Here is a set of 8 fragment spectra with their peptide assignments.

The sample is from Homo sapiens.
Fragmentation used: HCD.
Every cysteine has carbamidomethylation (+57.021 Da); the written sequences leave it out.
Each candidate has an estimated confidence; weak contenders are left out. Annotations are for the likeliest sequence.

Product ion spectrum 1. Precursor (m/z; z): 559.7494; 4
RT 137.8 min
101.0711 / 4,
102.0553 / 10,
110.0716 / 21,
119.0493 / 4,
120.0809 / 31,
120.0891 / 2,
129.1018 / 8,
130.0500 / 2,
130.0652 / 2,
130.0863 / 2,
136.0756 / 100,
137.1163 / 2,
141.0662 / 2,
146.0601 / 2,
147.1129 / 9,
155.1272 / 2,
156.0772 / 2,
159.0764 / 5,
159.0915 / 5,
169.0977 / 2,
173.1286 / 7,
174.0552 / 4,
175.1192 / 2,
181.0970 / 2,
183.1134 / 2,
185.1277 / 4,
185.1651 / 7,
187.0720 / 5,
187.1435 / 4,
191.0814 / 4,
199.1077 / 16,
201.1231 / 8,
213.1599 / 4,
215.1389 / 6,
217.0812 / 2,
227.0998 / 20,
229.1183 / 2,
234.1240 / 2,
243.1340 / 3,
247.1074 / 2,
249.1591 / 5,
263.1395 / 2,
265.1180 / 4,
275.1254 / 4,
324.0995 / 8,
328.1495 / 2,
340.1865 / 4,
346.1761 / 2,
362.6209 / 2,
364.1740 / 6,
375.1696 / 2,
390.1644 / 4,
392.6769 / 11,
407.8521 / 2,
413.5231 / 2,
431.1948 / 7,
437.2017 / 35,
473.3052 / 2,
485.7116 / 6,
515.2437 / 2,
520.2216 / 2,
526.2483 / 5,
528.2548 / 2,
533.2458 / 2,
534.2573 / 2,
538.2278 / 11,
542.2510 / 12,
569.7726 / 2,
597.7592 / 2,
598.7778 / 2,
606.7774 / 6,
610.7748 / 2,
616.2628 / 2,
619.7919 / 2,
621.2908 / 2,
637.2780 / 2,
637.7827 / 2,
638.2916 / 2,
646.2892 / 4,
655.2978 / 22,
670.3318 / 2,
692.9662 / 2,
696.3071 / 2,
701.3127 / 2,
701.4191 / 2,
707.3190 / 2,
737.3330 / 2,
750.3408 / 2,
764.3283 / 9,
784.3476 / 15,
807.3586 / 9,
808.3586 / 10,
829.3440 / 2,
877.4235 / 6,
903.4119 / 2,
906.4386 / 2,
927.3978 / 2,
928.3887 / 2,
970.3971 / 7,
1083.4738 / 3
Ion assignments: 102.0553 is E immonium | 110.0716 is H immonium | 136.0756 is Y immonium | 159.0764 is int. GE-CO | 169.0977 is int. PA | 181.0970 is int. TP-H2O | 187.0720 is int. GE | 187.1435 is int. LT-CO | 199.1077 is int. TP | 215.1389 is int. LT | 243.1340 is int. EL | 275.1254 is int. HH | 324.0995 is b2 | 328.1495 is int. TPE | 340.1865 is int. PEL | 364.1740 is y3 | 375.1696 is int. CLT | 390.1644 is int. PEY | 392.6769 is y7²⁺ | 437.2017 is y12³⁺ | 485.7116 is y9²⁺ | 520.2216 is b4-H2O | 526.2483 is int. PELGE | 533.2458 is y10-H2O²⁺ | 538.2278 is b4 | 542.2510 is y10²⁺ | 597.7592 is y11-H2O²⁺ | 606.7774 is y11²⁺ | 616.2628 is y5 | 638.2916 is y17³⁺ | 646.2892 is y12-H2O²⁺ | 655.2978 is y12²⁺ | 764.3283 is b6 | 784.3476 is y7 | 927.3978 is b7 | 928.3887 is b16-NH3²⁺ | 970.3971 is y9
Assignment: YCLTPEYPELGEPAHN[Deamidated]HHA
Est. probability: 99%
Close rivals: nothing close
Molecular formula: C99H138N26O32S; Mass error: -0.3 ppm; Matched intensity: 61%; Bond coverage: 10 of 18

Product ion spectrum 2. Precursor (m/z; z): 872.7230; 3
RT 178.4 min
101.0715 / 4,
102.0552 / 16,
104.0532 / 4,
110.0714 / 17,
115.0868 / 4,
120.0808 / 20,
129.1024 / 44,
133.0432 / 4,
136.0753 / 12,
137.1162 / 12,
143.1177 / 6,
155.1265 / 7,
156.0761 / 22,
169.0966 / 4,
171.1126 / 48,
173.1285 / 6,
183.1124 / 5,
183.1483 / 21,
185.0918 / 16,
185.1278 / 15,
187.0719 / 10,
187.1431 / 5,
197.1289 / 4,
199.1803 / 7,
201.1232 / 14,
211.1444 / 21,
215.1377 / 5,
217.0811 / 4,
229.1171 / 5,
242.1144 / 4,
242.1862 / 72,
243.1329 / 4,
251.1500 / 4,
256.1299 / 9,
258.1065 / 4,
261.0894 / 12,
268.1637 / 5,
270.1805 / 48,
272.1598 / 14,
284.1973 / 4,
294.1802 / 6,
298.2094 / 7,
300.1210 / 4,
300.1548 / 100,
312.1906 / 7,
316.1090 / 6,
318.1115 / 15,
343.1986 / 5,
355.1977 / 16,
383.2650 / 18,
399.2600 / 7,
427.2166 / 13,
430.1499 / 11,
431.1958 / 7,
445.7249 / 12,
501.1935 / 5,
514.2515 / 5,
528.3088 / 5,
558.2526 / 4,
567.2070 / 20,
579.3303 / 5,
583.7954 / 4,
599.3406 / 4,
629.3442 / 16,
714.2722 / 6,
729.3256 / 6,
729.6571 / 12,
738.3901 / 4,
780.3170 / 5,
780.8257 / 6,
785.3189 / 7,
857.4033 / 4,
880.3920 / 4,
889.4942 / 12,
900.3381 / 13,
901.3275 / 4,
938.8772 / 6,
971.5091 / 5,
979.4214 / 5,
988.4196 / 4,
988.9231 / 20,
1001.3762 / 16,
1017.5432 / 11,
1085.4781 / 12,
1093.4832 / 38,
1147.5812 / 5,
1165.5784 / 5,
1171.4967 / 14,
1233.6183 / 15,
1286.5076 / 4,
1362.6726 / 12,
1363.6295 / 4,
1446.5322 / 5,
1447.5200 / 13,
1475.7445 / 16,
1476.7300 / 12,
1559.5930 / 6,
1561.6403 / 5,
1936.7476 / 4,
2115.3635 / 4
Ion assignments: 102.0552 is E immonium | 104.0532 is M immonium | 110.0714 is H immonium | 120.0808 is F immonium | 133.0432 is C(cam) immonium | 143.1177 is a2 | 156.0761 is y1 | 171.1126 is b2 | 272.1598 is a3 | 294.1802 is int. PLT-H2O | 300.1548 is b3 | 312.1906 is int. PLT | 316.1090 is y2 | 318.1115 is int. GEM | 427.2166 is int. PLTD | 430.1499 is y3 | 431.1958 is b4 | 501.1935 is y8²⁺ | 514.2515 is int. PLTDS | 567.2070 is y4 | 714.2722 is y5 | 780.3170 is y13²⁺ | 780.8257 is y13²⁺ 13C | 785.3189 is y6 | 857.4033 is b8 | 880.3920 is y15²⁺ | 900.3381 is y7 | 979.4214 is y17-H2O²⁺ | 988.4196 is y17²⁺ | 1001.3762 is y8 | 1093.4832 is y19²⁺ | 1171.4967 is y10 | 1286.5076 is y11 | 1446.5322 is y12
Assignment: IGEMPLTDSILCDGLTDAFHNCH
Est. probability: 99%
Close rivals: nothing close
Molecular formula: C110H170N30O38S3; Mass error: +0.7 ppm; Matched intensity: 41%; Bond coverage: 17 of 22

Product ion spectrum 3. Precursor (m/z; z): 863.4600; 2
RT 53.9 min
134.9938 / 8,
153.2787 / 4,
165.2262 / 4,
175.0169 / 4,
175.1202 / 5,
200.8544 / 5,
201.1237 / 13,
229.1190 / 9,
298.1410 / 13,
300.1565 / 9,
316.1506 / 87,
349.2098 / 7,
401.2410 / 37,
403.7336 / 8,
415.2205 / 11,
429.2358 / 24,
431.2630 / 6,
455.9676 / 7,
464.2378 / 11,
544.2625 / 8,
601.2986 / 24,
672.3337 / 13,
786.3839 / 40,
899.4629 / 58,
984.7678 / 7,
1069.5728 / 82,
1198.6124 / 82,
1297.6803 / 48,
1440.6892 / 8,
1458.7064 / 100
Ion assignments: 201.1237 is b2 | 229.1190 is int. DI | 298.1410 is b3-H2O | 300.1565 is int. EGI | 316.1506 is b3 | 349.2098 is y3 | 401.2410 is a4 | 415.2205 is int. SDIV | 429.2358 is b4 | 464.2378 is y4 | 601.2986 is y5 | 672.3337 is y6 | 786.3839 is y7 | 899.4629 is y8 | 1069.5728 is y10 | 1198.6124 is y11 | 1297.6803 is y12
Assignment: LSDIVEGILNAHDTTK
Est. probability: 99%
Close rivals: nothing close
Molecular formula: C74H124N20O27; Mass error: +6.4 ppm; Matched intensity: 77%; Bond coverage: 11 of 15

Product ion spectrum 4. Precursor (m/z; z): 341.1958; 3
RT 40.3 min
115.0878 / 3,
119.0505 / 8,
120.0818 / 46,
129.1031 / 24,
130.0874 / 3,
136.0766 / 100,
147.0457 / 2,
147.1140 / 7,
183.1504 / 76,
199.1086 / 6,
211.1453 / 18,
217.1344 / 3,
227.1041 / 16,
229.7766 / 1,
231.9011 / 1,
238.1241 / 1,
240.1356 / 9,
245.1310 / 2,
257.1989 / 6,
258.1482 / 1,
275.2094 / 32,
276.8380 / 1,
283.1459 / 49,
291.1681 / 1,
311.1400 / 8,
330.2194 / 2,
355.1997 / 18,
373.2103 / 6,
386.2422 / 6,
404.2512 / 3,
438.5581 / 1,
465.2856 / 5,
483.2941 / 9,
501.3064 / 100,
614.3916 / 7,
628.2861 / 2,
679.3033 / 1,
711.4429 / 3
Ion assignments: 120.0818 is F immonium | 129.1031 is y1-H2O | 130.0874 is y1-NH3 | 136.0766 is Y immonium | 147.1140 is y1 | 183.1504 is int. PI-CO | 199.1086 is int. PE-CO | 211.1453 is int. PI | 217.1344 is int. FP-CO | 227.1041 is int. PE | 240.1356 is int. EK-H2O | 245.1310 is int. FP | 257.1989 is y2-H2O | 258.1482 is int. EK | 275.2094 is y2 | 283.1459 is a2 | 311.1400 is b2 | 355.1997 is int. PEK | 386.2422 is y3-H2O | 404.2512 is y3 | 483.2941 is y4-H2O | 501.3064 is y4 | 614.3916 is y5 | 711.4429 is y6
Assignment: YFPIPEKK
Est. probability: 99%
Close rivals: nothing close
Molecular formula: C51H76N10O12; Mass error: +1.1 ppm; Matched intensity: 94%; Bond coverage: 6 of 7

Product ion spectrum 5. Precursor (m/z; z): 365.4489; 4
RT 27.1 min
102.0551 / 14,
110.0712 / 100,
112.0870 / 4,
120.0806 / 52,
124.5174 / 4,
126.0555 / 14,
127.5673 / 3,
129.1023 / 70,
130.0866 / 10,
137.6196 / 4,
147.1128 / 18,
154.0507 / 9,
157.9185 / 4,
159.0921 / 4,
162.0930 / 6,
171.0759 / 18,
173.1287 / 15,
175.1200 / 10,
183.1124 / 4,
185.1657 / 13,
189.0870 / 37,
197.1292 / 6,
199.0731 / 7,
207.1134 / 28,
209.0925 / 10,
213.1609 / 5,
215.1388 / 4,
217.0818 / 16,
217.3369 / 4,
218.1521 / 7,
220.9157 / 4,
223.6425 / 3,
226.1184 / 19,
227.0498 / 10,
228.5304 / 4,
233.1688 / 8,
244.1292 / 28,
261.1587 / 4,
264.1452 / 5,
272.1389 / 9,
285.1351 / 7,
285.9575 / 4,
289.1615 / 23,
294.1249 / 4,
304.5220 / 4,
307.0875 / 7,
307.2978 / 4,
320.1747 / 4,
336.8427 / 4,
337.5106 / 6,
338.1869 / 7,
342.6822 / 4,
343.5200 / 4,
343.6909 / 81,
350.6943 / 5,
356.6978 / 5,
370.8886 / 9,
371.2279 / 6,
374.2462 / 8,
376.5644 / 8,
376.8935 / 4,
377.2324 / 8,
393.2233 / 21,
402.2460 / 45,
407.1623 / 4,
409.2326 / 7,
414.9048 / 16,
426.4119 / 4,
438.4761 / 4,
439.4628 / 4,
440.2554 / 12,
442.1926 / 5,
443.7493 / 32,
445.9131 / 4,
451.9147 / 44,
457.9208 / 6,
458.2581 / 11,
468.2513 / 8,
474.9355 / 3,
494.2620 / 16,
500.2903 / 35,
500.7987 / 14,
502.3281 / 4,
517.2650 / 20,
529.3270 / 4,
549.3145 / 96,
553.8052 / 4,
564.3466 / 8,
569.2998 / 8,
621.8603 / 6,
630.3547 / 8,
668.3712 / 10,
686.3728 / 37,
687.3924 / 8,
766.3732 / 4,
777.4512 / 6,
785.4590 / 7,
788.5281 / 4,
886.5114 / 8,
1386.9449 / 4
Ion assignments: 102.0551 is E immonium | 110.0712 is H immonium | 112.0870 is R-NH3 immonium | 120.0806 is F immonium | 175.1200 is y1 | 189.0870 is a2 | 197.1292 is int. IT-H2O | 199.0731 is b2-H2O | 215.1388 is int. IT | 217.0818 is b2 | 244.1292 is int. DK | 261.1587 is int. FI | 272.1389 is y2-NH3 | 285.1351 is int. HF | 289.1615 is y2 | 343.6909 is y5²⁺ | 376.5644 is y9³⁺ | 393.2233 is y6²⁺ | 402.2460 is y3 | 414.9048 is y10³⁺ | 442.1926 is b4-H2O | 443.7493 is y7²⁺ | 457.9208 is y11³⁺ | 458.2581 is int. DKIT | 500.2903 is y8²⁺ | 549.3145 is y4 | 564.3466 is y9²⁺ | 621.8603 is y10²⁺ | 686.3728 is y5
Assignment: SEDKITVHFINR
Est. probability: 99%
Close rivals: nothing close
Molecular formula: C64H103N19O20; Mass error: +2.6 ppm; Matched intensity: 54%; Bond coverage: 11 of 11

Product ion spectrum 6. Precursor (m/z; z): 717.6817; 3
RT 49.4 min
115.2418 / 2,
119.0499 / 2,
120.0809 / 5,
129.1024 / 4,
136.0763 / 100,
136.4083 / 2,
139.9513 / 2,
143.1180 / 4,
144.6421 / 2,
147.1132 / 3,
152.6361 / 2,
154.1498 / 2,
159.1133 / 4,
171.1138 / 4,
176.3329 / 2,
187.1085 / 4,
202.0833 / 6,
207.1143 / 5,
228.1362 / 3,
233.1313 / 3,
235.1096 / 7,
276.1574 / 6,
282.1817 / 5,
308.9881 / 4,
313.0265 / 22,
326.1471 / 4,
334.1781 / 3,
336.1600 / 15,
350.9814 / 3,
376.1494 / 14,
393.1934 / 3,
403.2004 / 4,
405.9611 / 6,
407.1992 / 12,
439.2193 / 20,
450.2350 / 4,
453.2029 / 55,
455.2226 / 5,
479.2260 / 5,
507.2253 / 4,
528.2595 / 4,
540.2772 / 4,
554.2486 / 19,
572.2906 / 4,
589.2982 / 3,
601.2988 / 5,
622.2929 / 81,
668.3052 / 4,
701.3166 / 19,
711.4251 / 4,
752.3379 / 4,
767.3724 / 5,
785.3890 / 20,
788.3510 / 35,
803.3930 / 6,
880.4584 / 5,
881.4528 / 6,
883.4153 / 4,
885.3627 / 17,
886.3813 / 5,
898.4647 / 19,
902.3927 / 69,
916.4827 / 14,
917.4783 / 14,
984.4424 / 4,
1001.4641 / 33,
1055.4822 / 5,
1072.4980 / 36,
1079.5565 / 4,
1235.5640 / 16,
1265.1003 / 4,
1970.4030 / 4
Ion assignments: 120.0809 is F immonium | 129.1024 is y1-H2O | 136.0763 is Y immonium | 143.1180 is int. AV-CO | 147.1132 is y1 | 159.1133 is a2 | 171.1138 is int. AV | 187.1085 is b2 | 202.0833 is int. NS | 207.1143 is int. YA-CO | 228.1362 is int. IN | 235.1096 is int. YA | 276.1574 is y2 | 282.1817 is b3-H2O | 334.1781 is int. YAV | 439.2193 is y3 | 554.2486 is y4 | 701.3166 is y5 | 785.3890 is b9-H2O | 788.3510 is y6 | 803.3930 is b9 | 885.3627 is y7-NH3 | 898.4647 is b10-H2O | 902.3927 is y7 | 916.4827 is b10 | 917.4783 is b10 13C | 984.4424 is y8-NH3 | 1001.4641 is y8 | 1055.4822 is y9-NH3 | 1072.4980 is y9 | 1235.5640 is y10
Assignment: VSINSASGSLYAVNSFDYEK
Est. probability: 99%
Close rivals: nothing close
Molecular formula: C95H143N23O34; Mass error: +3.0 ppm; Matched intensity: 61%; Bond coverage: 12 of 19

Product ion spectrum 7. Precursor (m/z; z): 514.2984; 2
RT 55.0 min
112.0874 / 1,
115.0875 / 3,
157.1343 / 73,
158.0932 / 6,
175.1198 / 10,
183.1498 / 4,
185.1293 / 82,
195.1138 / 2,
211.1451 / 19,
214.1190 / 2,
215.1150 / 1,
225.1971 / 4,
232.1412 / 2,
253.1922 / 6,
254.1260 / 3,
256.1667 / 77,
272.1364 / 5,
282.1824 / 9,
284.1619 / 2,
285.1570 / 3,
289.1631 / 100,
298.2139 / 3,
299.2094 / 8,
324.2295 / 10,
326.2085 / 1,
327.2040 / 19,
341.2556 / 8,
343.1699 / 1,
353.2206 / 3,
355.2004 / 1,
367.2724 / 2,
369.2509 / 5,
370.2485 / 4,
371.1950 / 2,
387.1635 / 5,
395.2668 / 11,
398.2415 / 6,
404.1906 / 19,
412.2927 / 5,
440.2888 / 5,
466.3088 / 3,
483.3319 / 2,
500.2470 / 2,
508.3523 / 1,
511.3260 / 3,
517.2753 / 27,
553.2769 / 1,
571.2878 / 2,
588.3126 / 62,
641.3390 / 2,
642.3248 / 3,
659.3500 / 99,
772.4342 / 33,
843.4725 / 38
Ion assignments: 112.0874 is R-NH3 immonium | 157.1343 is a2 | 158.0932 is y1-NH3 | 175.1198 is y1 | 185.1293 is b2 | 215.1150 is y2-NH3 | 232.1412 is y2 | 256.1667 is b3 | 272.1364 is y3-NH3 | 289.1631 is y3 | 298.2139 is int. LAL | 327.2040 is int. ALAA | 341.2556 is a4 | 369.2509 is b4 | 371.1950 is int. AALD | 387.1635 is y4-NH3 | 404.1906 is y4 | 412.2927 is a5 | 440.2888 is b5 | 483.3319 is a6 | 500.2470 is y5-NH3 | 511.3260 is b6 | 517.2753 is y5 | 571.2878 is y6-NH3 | 588.3126 is y6 | 641.3390 is y7-H2O | 642.3248 is y7-NH3 | 659.3500 is y7 | 772.4342 is y8 | 843.4725 is y9
Assignment: ALALAALDGGR
Est. probability: 99%
Close rivals: nothing close
Molecular formula: C44H78N14O14; Mass error: +0.1 ppm; Matched intensity: 87%; Bond coverage: 9 of 10

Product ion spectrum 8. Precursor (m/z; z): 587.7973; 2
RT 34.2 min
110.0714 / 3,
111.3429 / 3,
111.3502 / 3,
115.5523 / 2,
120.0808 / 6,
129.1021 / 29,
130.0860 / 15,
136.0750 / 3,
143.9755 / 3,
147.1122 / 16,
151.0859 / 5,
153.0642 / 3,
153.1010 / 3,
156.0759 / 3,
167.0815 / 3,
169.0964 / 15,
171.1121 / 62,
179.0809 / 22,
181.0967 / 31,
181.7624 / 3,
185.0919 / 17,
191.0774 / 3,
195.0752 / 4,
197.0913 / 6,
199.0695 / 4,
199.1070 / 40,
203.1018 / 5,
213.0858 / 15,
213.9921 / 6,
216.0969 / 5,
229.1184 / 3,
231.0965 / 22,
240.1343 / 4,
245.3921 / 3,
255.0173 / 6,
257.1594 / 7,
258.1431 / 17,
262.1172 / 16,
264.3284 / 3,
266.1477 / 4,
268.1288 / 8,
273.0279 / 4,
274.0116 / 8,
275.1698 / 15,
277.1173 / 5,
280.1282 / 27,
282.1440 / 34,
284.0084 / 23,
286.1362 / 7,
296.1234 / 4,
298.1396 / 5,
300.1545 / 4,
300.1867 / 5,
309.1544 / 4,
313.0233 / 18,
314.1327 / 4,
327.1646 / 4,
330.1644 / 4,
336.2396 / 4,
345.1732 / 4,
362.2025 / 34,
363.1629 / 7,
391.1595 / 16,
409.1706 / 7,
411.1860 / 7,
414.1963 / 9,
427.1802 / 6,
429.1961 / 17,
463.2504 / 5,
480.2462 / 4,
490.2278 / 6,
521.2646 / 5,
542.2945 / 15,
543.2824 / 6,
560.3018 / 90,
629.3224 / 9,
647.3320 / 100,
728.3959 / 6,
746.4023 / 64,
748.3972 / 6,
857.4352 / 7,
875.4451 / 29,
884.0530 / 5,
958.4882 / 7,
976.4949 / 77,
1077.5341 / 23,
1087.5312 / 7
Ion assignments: 129.1021 is y1-H2O | 130.0860 is y1-NH3 | 147.1122 is y1 | 167.0815 is int. SP-H2O | 171.1121 is a2 | 181.0967 is b2-H2O | 185.0919 is int. SP | 199.1070 is b2 | 203.1018 is int. TT | 213.0858 is int. TE-H2O | 216.0969 is int. SQ | 229.1184 is int. EV | 231.0965 is int. TE | 257.1594 is y2-H2O | 258.1431 is y2-NH3 | 268.1288 is int. SPT-H2O | 275.1698 is y2 | 282.1440 is b3-H2O | 286.1362 is int. SPT | 300.1545 is b3 | 330.1644 is int. TEV | 345.1732 is y3-NH3 | 362.2025 is y3 | 411.1860 is b4-H2O | 414.1963 is int. PTSQ | 429.1961 is b4 | 463.2504 is y4 | 542.2945 is y5-H2O | 560.3018 is y5 | 629.3224 is y6-H2O | 647.3320 is y6 | 728.3959 is y7-H2O | 746.4023 is y7 | 857.4352 is y8-H2O | 875.4451 is y8 | 958.4882 is y9-H2O | 976.4949 is y9 | 1077.5341 is y10
Assignment: PTTEVSPTSQK
Est. probability: 99%
Close rivals: nothing close
Molecular formula: C49H83N13O20; Mass error: -6.5 ppm; Matched intensity: 73%; Bond coverage: 10 of 10